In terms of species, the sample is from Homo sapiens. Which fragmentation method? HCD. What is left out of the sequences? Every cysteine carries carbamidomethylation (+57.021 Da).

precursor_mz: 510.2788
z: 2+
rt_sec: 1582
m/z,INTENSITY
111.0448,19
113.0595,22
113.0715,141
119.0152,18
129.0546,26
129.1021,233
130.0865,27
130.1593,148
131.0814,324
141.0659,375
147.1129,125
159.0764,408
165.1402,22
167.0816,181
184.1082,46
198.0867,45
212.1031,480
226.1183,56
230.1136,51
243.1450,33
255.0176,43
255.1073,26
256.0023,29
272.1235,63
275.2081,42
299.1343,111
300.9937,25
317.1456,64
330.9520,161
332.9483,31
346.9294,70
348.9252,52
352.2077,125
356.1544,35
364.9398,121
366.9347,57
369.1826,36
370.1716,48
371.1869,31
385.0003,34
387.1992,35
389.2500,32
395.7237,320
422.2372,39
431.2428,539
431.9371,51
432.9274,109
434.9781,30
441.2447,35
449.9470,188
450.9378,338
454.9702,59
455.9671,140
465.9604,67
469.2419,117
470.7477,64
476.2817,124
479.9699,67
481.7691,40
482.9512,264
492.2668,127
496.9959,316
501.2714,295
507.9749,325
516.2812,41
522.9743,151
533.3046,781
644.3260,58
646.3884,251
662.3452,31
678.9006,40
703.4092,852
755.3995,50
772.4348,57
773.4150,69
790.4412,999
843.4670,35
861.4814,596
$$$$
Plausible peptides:
1. GTASGLGSNKK	99%
PTMs: none | Formula: C41H74N14O16 | Calculated mass: 1018.5407 Da | Error: +2.3 ppm | Intensity explained: 65% | Neutral mass: 1018.543 Da
Peak labels:
129.10: y1-H2O
130.09: y1-NH3
131.08: a2
141.07: b2-H2O
147.11: y1
159.08: b2
212.10: b3-H2O
230.11: b3
243.15: int(NK)
275.21: y2
299.13: b4-H2O
317.15: b4
352.21: y7^2+
356.15: b5-H2O
387.20: int(GSNK)
389.25: y3
395.72: y8^2+
422.24: y9-H2O^2+
431.24: y9^2+
469.24: b6-H2O
476.28: y4
481.77: y10^2+
501.27: prec-H2O^2+
516.28: y5-NH3
533.30: y5
646.39: y6
703.41: y7
772.43: y8-H2O
773.42: y8-NH3
790.44: y8
843.47: y9-H2O
861.48: y9